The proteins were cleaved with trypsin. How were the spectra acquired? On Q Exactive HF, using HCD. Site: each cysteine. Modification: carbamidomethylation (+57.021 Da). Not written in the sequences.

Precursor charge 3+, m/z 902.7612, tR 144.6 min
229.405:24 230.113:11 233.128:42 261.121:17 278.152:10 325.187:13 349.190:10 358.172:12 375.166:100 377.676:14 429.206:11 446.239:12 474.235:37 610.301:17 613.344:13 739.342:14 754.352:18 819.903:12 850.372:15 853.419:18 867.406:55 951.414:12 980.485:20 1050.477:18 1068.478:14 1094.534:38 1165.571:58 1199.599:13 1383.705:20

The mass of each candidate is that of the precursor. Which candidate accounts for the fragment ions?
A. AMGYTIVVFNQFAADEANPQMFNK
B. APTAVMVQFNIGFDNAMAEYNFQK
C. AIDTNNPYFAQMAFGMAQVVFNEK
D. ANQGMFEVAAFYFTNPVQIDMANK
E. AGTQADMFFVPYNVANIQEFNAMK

Choose E, AGTQADMFFVPYNVANIQEFNAMK. Compare the matched b and y ions: 0 for A, 1 for B, 0 for C, 0 for D and 13 for E.

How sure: 0.99
Peak identities: 375.17 internal-PYN; 1165.57 y10; 867.41 y7; 233.13 internal-PY-CO; 1094.53 y9; 474.24 internal-VPYN; 980.49 y8; 1050.48 b10-H2O; 261.12 internal-PY; 610.30 y5; 850.37 y7-NH3; 739.34 y6; 1068.48 b10; 358.17 b4; 819.90 y14++; 429.21 b5; 230.11 b3; 278.15 y2; 349.19 y3